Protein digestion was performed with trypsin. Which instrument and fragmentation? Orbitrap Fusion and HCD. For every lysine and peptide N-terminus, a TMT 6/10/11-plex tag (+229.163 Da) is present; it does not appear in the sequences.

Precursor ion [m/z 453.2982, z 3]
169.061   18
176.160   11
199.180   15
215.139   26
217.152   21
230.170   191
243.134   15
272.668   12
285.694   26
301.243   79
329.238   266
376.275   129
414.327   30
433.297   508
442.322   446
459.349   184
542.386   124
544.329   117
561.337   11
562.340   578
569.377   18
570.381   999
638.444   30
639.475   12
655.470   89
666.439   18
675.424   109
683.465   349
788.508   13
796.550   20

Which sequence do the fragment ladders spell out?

Since the precursor at m/z 453.2982 has charge 3+, its neutral mass is 1356.873 Da.

y series read C-terminus first; origin at water plus a proton (19.018):
y1 376.275: +357.257 = K(+229.16)
y2 433.297: +57.022 = G
y3 562.340: +129.043 = E
y4 675.424: +113.084 = L/I
y5 788.508: +113.084 = L/I
Between the last y ion and the whole peptide (MH+): 569.37 = an unresolved gap

Beginning at a proton (1.007), read the b ions from the N-terminus:
b1 329.238: +328.231 = V with the terminal +229.16
b2 442.322: +113.084 = L/I
b3 570.381: +128.059 = Q
b4 683.465: +113.084 = L/I
b5 796.550: +113.085 = L/I
From: last b ion; to: whole peptide (MH+ - H2O); difference: 543.32 = maybe K(+229.16) + W; order not shown

The matched sequence, VLQLLEGK, has a theoretical mass of 1356.875 Da. These steps cannot tell L from I.

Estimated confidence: secure, 99%
Annotation: 215.14 internal LE-CO | 217.15 y(2)++ | 230.17 tag ion | 243.13 internal LE | 272.67 y(3)-H2O++ | 301.24 a(1)+ | 329.24 b(1)+ | 376.28 y(1)+ | 414.33 a(2)+ | 433.30 y(2)+ | 442.32 b(2)+ | 542.39 a(3)+ | 544.33 y(3)-H2O+ | 562.34 y(3)+ | 570.38 b(3)+ | 655.47 a(4)+ | 666.44 b(4)-NH3+ | 675.42 y(4)+ | 683.47 b(4)+ | 788.51 y(5)+ | 796.55 b(5)+